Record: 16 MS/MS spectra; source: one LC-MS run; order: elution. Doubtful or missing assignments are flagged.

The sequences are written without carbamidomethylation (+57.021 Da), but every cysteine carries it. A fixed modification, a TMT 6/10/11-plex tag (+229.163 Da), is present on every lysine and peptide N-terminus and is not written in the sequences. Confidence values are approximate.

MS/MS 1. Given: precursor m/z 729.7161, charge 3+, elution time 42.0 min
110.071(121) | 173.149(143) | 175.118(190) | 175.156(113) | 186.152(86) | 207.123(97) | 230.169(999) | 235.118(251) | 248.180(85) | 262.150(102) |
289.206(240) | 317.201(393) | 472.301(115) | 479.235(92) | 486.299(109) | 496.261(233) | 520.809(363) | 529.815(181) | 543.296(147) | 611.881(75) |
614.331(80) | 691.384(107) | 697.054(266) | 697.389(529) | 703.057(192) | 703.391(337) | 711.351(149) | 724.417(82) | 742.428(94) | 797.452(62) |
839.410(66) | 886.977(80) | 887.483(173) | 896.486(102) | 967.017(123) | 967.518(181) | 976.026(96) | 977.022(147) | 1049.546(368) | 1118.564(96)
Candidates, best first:
1. SPEAKS[Phospho]PLQSQPHSR (0.99)
Modified residues: phosphorylation on S6 | Elemental formula: C85[13C]8H154N25[15N]2O31P | Precursor mass error: +0.6 ppm | Protein: Ena/VASP-like protein (EVL, Q9UI08) | Position in protein: 349-363 | Order not shown by the fragments: P2-E3, P7-L8, S10-Q11, P12-H13
Peak identities: 230.169 is intact tag, 697.389 is prec-H3PO4(3+) M+1, 317.201 is b1, 1049.546 is y9, 520.809 is b6-H3PO4(2+), 697.054 is prec-H3PO4(3+), 235.118 is int. PH, 289.206 is a1, 496.261 is y4, 175.118 is y1, 711.351 is y6, 543.296 is b3, 110.071 is H immonium, 486.299 is b5(2+), 262.150 is y2, 207.123 is int. PH-CO, 1118.564 is y10-H3PO4, 479.235 is y4-NH3, 614.331 is b4, 886.977 is y14-H3PO4(2+), 839.410 is y7, 797.452 is b11-H3PO4(2+)

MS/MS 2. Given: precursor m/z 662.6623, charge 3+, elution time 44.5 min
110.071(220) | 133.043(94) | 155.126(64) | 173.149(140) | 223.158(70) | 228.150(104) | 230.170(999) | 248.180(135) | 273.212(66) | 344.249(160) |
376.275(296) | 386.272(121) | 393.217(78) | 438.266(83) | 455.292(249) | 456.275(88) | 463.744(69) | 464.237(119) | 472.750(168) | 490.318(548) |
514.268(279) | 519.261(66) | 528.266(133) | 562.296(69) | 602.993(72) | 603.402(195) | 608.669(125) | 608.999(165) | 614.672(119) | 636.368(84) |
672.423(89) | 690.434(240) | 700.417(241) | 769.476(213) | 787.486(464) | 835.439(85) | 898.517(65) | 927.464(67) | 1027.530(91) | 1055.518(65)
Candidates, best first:
1. RS[Phospho]PM[Oxidation]CNQPSINK (0.99)
Modified residues: phosphorylation on S2 and oxidation on M4 | Elemental formula: C73[13C]8H139N22[15N]2O27PS2 | Precursor mass error: +1.1 ppm | Protein: 3',5'-cyclic-AMP phosphodiesterase 4D (PDE4D, Q08499) | Position in protein: 254-265 | Order not shown by the fragments: S2-Q7
Peak identities: 230.170 is intact tag, 490.318 is y2, 787.486 is y5, 376.275 is y1, 455.292 is b2-H3PO4, 690.434 is y4, 769.476 is y5-H2O, 603.402 is y3, 386.272 is b1, 228.150 is b2-H3PO4(2+), 133.043 is C(cam) immonium, 672.423 is y4-H2O, 898.517 is y6-NH3

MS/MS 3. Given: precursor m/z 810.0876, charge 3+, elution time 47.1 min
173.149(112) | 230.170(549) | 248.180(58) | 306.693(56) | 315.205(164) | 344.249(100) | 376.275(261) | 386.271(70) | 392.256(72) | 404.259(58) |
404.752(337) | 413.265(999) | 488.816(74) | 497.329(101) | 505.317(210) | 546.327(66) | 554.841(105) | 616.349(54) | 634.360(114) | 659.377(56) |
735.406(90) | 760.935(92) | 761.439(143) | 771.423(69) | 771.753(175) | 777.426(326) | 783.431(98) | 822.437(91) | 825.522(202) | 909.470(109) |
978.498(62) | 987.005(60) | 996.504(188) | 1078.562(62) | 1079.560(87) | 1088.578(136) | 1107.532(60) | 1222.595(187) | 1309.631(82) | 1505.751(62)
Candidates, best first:
1. RSRLT[Phospho]PVSPESSSTEEK (0.99)
Modified residues: phosphorylation on T5 | Elemental formula: C93[13C]8H173N26[15N]2O38P | Precursor mass error: -0.1 ppm | Protein: Sequestosome-1 (SQSTM1, Q13501) | Position in protein: 265-281 | Order not shown by the fragments: S2-R3, L4-T5, P6-V7, P9-E10
Peak identities: 413.265 is b5-H3PO4(2+), 230.170 is intact tag, 777.426 is prec-H3PO4(3+), 376.275 is y1, 505.317 is y2, 825.522 is b5-H3PO4, 996.504 is y7, 1222.595 is y9, 315.205 is b3(2+), 634.360 is y3, 909.470 is y6, 554.841 is b8-H3PO4(2+), 822.437 is y5, 735.406 is y4, 1309.631 is y10, 386.271 is b1, 1505.751 is y12, 1107.532 is y8-H2O, 306.693 is b3-NH3(2+), 616.349 is y3-H2O

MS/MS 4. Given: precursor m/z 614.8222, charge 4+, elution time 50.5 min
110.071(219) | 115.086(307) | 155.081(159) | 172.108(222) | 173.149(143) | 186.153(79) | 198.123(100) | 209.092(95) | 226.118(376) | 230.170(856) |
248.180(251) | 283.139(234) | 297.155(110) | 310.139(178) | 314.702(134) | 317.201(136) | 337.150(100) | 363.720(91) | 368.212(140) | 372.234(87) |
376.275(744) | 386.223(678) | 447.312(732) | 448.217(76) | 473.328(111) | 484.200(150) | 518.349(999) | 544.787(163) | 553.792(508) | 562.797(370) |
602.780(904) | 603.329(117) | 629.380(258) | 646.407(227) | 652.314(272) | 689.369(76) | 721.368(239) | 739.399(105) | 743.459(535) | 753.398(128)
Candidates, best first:
1. SS[Phospho]PSARPPDVPGQQPQAAK (0.95)
Modified residues: phosphorylation on S2 | Elemental formula: C97[13C]8H173N28[15N]2O35P | Precursor mass error: -1.2 ppm | Protein: E3 ubiquitin-protein ligase ZFP91 (ZFP91, Q96JP5) | Position in protein: 82-100 | Order not shown by the fragments: P3-R6, P7-D9, P11-Q14
Peak identities: 518.349 is y3, 602.780 is b9(2+), 230.170 is intact tag, 376.275 is y1, 447.312 is y2, 386.223 is b2-H3PO4, 743.459 is y5, 553.792 is b9-H3PO4(2+), 226.118 is int. QP, 652.314 is b10(2+), 629.380 is y4-NH3, 283.139 is int. PGQ, 646.407 is y4, 310.139 is int. PPD, 155.081 is int. PG, 484.200 is b2, 317.201 is b1, 603.329 is b10-H3PO4(2+), 297.155 is int. PQA, 198.123 is int. QP-CO, 363.720 is y5-NH3(2+), 372.234 is y5(2+), 448.217 is b6(2+)

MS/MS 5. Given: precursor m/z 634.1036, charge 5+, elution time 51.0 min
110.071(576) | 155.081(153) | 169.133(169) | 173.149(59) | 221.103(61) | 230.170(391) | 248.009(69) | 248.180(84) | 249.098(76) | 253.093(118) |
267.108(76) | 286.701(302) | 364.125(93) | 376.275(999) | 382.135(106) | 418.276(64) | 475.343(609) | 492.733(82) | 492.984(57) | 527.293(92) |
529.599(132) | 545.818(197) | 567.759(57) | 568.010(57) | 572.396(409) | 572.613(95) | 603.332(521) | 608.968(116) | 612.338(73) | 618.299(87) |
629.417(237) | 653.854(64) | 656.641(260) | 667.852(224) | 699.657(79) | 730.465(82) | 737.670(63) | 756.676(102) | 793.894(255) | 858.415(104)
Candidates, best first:
1. TKFAS[Phospho]DDEHDEHDENGATGPVK (0.85)
2. T[Phospho]KFASDDEHDEHDENGATGPVK (0.15)
These differ only in where the modification sits.
Modified residues: phosphorylation on S5 | Elemental formula: C123[13C]12H208N32[15N]3O50P | Precursor mass error: -1.4 ppm | Protein: Lupus La protein (SSB, P05455) | Position in protein: 362-383 | Order not shown by the fragments: T1-F3, A4-A17
Peak identities for the first candidate: 376.275 is y1, 475.343 is y2, 110.071 is H immonium, 603.332 is b7-H3PO4(2+), 572.396 is y3, 230.170 is intact tag, 286.701 is y3(2+), 793.894 is b10-H3PO4(2+), 629.417 is y4, 667.852 is b8-H3PO4(2+), 545.818 is b6-H3PO4(2+), 155.081 is int. GP, 253.093 is int. HD, 382.135 is int. DEH, 858.415 is b11-H3PO4(2+), 364.125 is int. DEH-H2O, 730.465 is y5, 249.098 is int. EH-H2O, 267.108 is int. EH, 418.276 is b3(2+)

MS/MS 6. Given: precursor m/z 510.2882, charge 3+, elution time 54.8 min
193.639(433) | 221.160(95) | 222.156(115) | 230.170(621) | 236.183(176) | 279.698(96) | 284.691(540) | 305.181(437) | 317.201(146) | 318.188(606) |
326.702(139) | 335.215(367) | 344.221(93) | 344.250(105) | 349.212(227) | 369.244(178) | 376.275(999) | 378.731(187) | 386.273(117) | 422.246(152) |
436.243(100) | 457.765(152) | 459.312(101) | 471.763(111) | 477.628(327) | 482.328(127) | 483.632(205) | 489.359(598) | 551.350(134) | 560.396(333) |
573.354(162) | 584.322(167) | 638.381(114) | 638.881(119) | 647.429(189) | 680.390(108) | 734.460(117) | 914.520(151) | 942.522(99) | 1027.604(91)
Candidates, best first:
1. RLS[Phospho]ESSALK (0.99)
Modified residues: phosphorylation on S3 | Elemental formula: C57[13C]8H116N15[15N]2O22P | Precursor mass error: +0.0 ppm | Protein: ATPase WRNIP1 (WRNIP1, Q96S55) | Position in protein: 73-81 | Order not shown by the fragments: L2-E4
Peak identities: 376.275 is y1, 230.170 is intact tag, 489.359 is y2, 284.691 is b3-H3PO4(2+), 193.639 is b1(2+), 560.396 is y3, 477.628 is prec-H3PO4(3+), 349.212 is b4-H3PO4(2+), 647.429 is y4, 482.328 is b2-NH3, 386.273 is b1, 734.460 is y5, 471.763 is b7-H3PO4(2+), 436.243 is b6-H3PO4(2+), 942.522 is b7-H3PO4

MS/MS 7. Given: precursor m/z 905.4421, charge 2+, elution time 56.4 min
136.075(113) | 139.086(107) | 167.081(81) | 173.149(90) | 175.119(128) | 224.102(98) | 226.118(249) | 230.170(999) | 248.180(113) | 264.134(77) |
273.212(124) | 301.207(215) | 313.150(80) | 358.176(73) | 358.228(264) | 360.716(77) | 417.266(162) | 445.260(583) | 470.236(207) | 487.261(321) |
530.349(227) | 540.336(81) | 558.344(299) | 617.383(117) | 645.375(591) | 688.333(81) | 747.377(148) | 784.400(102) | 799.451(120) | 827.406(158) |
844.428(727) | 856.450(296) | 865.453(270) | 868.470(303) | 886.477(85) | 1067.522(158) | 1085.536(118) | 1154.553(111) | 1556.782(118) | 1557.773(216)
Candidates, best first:
1. AGSISPGS[Phospho]PPYPQSR (0.99)
Modified residues: phosphorylation on S8 | Elemental formula: C73[13C]4H122N20[15N]O27P | Precursor mass error: +1.9 ppm | Protein: Tensin-2 (TNS2, Q63HR2) | Position in protein: 828-842 | Order not shown by the fragments: P6-G7, P10-Y11, P12-S14
Peak identities: 230.170 is intact tag, 844.428 is y7, 645.375 is b5, 445.260 is b3, 487.261 is y4, 868.470 is b8-H3PO4, 558.344 is b4, 856.450 is prec-H3PO4(2+), 358.228 is b2, 226.118 is int. PQ, 530.349 is a4, 301.207 is b1, 470.236 is y4-NH3, 417.266 is a3, 827.406 is y7-NH3, 1067.522 is y10-H3PO4, 747.377 is y6, 175.119 is y1, 273.212 is a1, 799.451 is b7, 617.383 is a5, 136.075 is Y immonium, 1154.553 is y11-H3PO4, 540.336 is b4-H2O, 313.150 is int. PQS, 358.176 is int. PPY

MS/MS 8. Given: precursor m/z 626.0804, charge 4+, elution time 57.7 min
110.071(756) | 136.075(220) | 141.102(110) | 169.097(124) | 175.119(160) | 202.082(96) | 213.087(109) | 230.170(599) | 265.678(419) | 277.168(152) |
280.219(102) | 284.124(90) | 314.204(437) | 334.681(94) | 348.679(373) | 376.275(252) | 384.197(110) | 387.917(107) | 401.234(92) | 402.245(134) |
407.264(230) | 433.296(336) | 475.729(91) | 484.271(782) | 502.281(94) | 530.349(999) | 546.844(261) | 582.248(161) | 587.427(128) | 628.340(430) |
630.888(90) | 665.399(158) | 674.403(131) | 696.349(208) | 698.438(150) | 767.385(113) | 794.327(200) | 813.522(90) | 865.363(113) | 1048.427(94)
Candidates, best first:
1. KPEPLS[Phospho]PASYHQPEGVAR (0.90)
Modified residues: phosphorylation on S6 | Elemental formula: C103[13C]8H176N27[15N]2O34P | Precursor mass error: +1.7 ppm | Protein: Microtubule cross-linking factor 2 (MTCL2, O94964) | Position in protein: 1553-1570 | Order not shown by the fragments: P2-E3, P4-Q12, P13-E14, G15-A17
Peak identities: 110.071 is H immonium, 230.170 is intact tag, 628.340 is y6, 546.844 is b6-H3PO4(2+), 407.264 is b3(2+), 136.075 is Y immonium, 175.119 is y1, 402.245 is y4, 674.403 is b9-H3PO4(2+), 587.427 is b1, 284.124 is int. PEG, 813.522 is b3, 630.888 is b8-H3PO4(2+)

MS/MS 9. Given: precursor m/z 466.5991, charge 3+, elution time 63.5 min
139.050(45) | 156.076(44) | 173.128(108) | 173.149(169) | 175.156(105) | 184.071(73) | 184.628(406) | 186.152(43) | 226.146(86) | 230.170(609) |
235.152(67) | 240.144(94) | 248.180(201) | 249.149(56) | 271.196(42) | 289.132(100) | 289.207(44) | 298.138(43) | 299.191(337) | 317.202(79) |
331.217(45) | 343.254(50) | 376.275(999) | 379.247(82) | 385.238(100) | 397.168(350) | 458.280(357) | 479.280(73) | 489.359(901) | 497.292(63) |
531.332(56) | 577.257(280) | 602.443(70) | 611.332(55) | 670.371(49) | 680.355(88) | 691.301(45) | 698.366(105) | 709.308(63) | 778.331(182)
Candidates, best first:
1. S[Phospho]PTNSLLK (0.99)
Modified residues: phosphorylation on S1 | Elemental formula: C53[13C]8H107N12[15N]2O20P | Precursor mass error: +1.6 ppm | Protein: Protein Tob2 (TOB2, Q14106) | Position in protein: 222-229 | Order not shown by the fragments: P2-N4
Peak identities: 376.275 is y1, 489.359 is y2, 230.170 is intact tag, 397.168 is b1, 577.257 is b3-H2O, 778.331 is b5-H2O, 698.366 is b5-H3PO4, 602.443 is y3, 497.292 is b3-H3PO4, 709.308 is b4, 611.332 is b4-H3PO4, 691.301 is b4-H2O

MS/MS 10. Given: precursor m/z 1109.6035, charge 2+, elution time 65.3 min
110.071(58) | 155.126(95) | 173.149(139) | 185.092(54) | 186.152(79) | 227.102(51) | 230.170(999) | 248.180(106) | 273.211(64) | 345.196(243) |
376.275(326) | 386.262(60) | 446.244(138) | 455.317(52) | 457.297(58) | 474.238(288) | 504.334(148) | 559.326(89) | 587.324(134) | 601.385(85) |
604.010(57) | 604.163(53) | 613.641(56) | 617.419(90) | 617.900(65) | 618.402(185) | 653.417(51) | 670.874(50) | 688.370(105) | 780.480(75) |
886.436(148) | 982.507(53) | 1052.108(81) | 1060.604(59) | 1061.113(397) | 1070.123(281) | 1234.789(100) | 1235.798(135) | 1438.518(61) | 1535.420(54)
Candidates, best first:
1. DELTES[Phospho]PKYIQK (0.99)
Modified residues: phosphorylation on S6 | Elemental formula: C88[13C]12H164N18[15N]3O32P | Precursor mass error: +1.0 ppm | Protein: SERPINE1 mRNA-binding protein 1 (SERBP1, Q8NC51) | Position in protein: 229-240 | Order not shown by the fragments: E5-S6, P7-K8
Peak identities: 230.170 is intact tag, 376.275 is y1, 474.238 is b2, 345.196 is b1, 504.334 is y2, 886.436 is b6-H3PO4, 446.244 is a2, 1235.798 is y6 M+1, 587.324 is b3, 688.370 is b4, 1234.789 is y6, 617.419 is y3, 559.326 is a3, 780.480 is y4, 617.900 is y6(2+), 1060.604 is prec-H3PO4(2+), 670.874 is b8-H3PO4(2+)

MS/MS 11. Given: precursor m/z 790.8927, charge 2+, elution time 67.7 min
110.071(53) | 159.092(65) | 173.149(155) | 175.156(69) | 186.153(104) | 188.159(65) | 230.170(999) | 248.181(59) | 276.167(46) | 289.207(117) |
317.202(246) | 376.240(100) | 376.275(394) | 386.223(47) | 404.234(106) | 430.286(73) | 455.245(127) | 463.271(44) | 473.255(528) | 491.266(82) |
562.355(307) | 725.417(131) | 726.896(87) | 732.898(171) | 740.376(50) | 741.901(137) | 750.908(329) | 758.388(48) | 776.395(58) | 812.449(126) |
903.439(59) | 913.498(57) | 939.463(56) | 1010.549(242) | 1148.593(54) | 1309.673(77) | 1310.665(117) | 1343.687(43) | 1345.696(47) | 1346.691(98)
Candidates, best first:
1. SSS[Phospho]PTSYWK (0.98)
Modified residues: phosphorylation on S3 | Elemental formula: C63[13C]8H108N13[15N]2O23P | Precursor mass error: +1.2 ppm | Protein: Unconventional myosin-XVIIIa (MYO18A, Q92614) | Position in protein: 2005-2013 | Order not shown by the fragments: none
Peak identities: 230.170 is intact tag, 473.255 is b3-H3PO4, 376.275 is y1, 562.355 is y2, 317.202 is b1, 1010.549 is y6, 741.901 is prec-H3PO4(2+), 725.417 is y3, 812.449 is y4, 289.207 is a1, 404.234 is b2, 376.240 is a2, 159.092 is W immonium, 913.498 is y5, 758.388 is b6-H3PO4, 386.223 is b2-H2O

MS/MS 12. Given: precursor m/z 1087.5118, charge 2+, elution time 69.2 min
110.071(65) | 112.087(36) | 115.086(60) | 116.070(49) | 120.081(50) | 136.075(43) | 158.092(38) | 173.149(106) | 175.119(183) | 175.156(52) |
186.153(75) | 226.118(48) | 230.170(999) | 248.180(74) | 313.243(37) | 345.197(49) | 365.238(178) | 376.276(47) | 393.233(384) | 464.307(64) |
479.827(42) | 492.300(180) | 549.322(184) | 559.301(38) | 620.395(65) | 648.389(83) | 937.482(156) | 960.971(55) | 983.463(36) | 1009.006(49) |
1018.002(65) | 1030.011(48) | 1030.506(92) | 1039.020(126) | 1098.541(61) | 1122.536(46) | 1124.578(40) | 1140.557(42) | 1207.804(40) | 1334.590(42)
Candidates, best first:
1. YVGVSSDSVGGFRYS[Phospho]ER (0.50)
2. YVGVSSDS[Phospho]VGGFRYSER (0.30)
3. YVGVSSDSVGGFRY[Phospho]SER (0.05)
4. something unlisted (0.15)
These differ only in where the modification sits.
Protein: Clathrin interactor 1 (CLINT1, Q14677) | Position in protein: 159-175
Peak identities for the first candidate: 230.170 is intact tag, 393.233 is b1, 549.322 is b3, 175.119 is y1, 492.300 is b2, 365.238 is a1, 937.482 is b7, 648.389 is b4, 620.395 is a4, 464.307 is a2, 120.081 is F immonium, 136.075 is Y immonium, 158.092 is y1-NH3, 112.087 is R-NH3 immonium

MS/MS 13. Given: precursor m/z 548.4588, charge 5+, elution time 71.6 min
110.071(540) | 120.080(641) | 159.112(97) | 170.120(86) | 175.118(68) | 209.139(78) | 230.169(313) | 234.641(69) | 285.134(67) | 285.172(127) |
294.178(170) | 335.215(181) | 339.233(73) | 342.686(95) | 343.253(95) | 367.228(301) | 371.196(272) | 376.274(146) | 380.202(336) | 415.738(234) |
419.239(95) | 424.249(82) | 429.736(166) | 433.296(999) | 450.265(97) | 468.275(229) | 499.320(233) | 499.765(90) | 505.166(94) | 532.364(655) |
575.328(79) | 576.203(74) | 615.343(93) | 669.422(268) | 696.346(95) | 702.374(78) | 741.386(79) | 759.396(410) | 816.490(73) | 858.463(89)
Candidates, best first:
1. HTFSGVAS[Phospho]VES[Phospho]SSGEAFHVGK (0.30)
2. HTFSGVAS[Phospho]VESS[Phospho]SGEAFHVGK (0.30)
3. HTFSGVAS[Phospho]VESSS[Phospho]GEAFHVGK (0.30)
These differ only in where the modification sits.
Protein: Alpha-2-HS-glycoprotein (AHSG, P12763) | Position in protein: 313-333
Peak identities for the first candidate: 433.296 is y2, 532.364 is y3, 120.080 is F immonium, 110.071 is H immonium, 759.396 is b5, 380.202 is b5(2+), 230.169 is intact tag, 367.228 is b1, 371.196 is b5-H2O(2+), 669.422 is y4, 468.275 is b2, 335.215 is y4(2+), 429.736 is b6(2+), 376.274 is y1, 450.265 is b2-H2O, 342.686 is b4-H2O(2+), 615.343 is b3, 499.765 is b8-H3PO4(2+), 858.463 is b6, 741.386 is b5-H2O, 702.374 is b4, 339.233 is a1, 816.490 is y5, 234.641 is b2(2+), 285.134 is int. FH

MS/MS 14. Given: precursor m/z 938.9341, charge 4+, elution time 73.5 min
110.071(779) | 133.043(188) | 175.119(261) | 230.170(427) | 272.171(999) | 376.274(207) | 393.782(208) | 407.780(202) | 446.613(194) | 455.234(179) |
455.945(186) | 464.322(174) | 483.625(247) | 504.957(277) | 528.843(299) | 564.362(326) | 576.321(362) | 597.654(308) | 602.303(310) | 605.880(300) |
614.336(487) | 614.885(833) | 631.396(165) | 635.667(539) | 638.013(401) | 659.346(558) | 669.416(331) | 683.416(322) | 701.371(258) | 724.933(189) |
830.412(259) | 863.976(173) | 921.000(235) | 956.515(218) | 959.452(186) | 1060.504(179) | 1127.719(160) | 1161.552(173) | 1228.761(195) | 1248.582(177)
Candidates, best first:
1. KNIIEATHM[Oxidation]YDNAAEACSTTEEVFNS[Phospho]PR (0.90)
Modified residues: oxidation on M9 and phosphorylation on S26 | Elemental formula: C150[13C]8H249N40[15N]2O57PS2 | Precursor mass error: -5.1 ppm | Protein: Rho GTPase-activating protein 35 (ARHGAP35, Q9NRY4) | Position in protein: 945-972 | Order not shown by the fragments: K1-I3, Y10-D11, A14-S26
Peak identities: 272.171 is y2, 614.885 is b7(2+), 110.071 is H immonium, 659.346 is b13(3+), 635.667 is b12(3+), 230.170 is intact tag, 564.362 is b6(2+), 683.416 is b8(2+), 602.303 is y5-H3PO4, 597.654 is b11(3+), 605.880 is b7-H2O(2+), 528.843 is b5(2+), 504.957 is b9(3+), 175.119 is y1, 830.412 is y7-H3PO4, 701.371 is y6-H3PO4, 407.780 is b3(2+), 1228.761 is b7, 133.043 is C(cam) immonium, 455.945 is b8(3+), 959.452 is y8-H3PO4, 455.234 is y4-H3PO4, 1060.504 is y9-H3PO4, 1248.582 is y11-H3PO4, 464.322 is b4(2+), 1161.552 is y10-H3PO4, 1127.719 is b6

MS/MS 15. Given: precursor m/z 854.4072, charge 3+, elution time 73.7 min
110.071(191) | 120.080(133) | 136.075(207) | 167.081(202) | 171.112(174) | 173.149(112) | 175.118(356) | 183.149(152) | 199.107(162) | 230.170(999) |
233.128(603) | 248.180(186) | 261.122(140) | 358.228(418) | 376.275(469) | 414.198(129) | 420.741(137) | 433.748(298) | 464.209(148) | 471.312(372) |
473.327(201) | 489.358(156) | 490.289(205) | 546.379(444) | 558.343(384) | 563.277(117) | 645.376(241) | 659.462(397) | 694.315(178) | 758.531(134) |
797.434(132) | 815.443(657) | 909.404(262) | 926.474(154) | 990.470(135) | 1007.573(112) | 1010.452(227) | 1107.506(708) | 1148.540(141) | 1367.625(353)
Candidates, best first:
1. QLSSTS[Phospho]PLAPYPTSQMVSSDR (0.65)
2. QLSST[Phospho]SPLAPYPTSQMVSSDR (0.30)
These differ only in where the modification sits.
Protein: CREB-regulated transcription coactivator 3 (CRTC3, Q6UUV7) | Position in protein: 408-428
Peak identities for the first candidate: 230.170 is intact tag, 1107.506 is y10, 815.443 is b6-H3PO4, 233.128 is int. PY-CO, 358.228 is b1, 558.343 is b3, 471.312 is b2, 175.118 is y1, 1367.625 is y12, 909.404 is y8, 645.376 is b4, 1010.452 is y9, 136.075 is Y immonium, 694.315 is y6, 171.112 is int. PT-CO, 199.107 is int. PT, 464.209 is y4, 261.122 is int. PY, 414.198 is int. PTSQ, 563.277 is y5

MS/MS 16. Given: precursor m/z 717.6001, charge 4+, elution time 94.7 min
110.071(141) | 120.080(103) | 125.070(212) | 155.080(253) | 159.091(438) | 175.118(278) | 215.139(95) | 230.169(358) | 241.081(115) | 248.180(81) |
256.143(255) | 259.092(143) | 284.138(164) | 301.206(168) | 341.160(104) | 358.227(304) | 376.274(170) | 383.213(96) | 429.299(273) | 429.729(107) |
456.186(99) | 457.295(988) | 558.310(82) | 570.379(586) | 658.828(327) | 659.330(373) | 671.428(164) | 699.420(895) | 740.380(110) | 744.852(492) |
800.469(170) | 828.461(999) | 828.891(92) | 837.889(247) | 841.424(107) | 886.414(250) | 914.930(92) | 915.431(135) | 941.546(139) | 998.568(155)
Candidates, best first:
1. AGVLEELGPWGDSLEETGAATGS[Phospho]RR (0.55)
2. AGVLEELGPWGDSLEETGAAT[Phospho]GSRR (0.35)
3. AGVLEELGPWGDSLEET[Phospho]GAATGSRR (0.10)
These differ only in where the modification sits.
Protein: Protein AHNAK2 (AHNAK2, Q8IVF2) | Position in protein: 353-377
Peak identities for the first candidate: 828.461 is b6, 457.295 is b3, 699.420 is b5, 570.379 is b4, 744.852 is y15-H3PO4(2+), 159.091 is W immonium, 659.330 is y13-H3PO4(2+) M+1, 230.169 is intact tag, 658.828 is y13-H3PO4(2+), 358.227 is b2, 175.118 is y1, 429.299 is a3, 256.143 is int. PW-CO, 155.080 is int. GP, 886.414 is y17-H3PO4(2+), 837.889 is y16-H3PO4(2+), 800.469 is a6, 301.206 is b1, 284.138 is int. PW, 671.428 is a5, 998.568 is b8, 259.092 is int. EE, 941.546 is b7, 915.431 is y18-H3PO4(2+) M+1, 241.081 is int. EE-H2O, 429.729 is y9-H3PO4(2+), 341.160 is int. GPW, 456.186 is int. PWGD, 914.930 is y18-H3PO4(2+), 558.310 is y5-H3PO4

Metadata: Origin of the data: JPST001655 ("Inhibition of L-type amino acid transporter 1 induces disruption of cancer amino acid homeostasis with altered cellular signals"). Organism: Homo sapiens. Protease for the digest: trypsin. Which instrument? Q Exactive.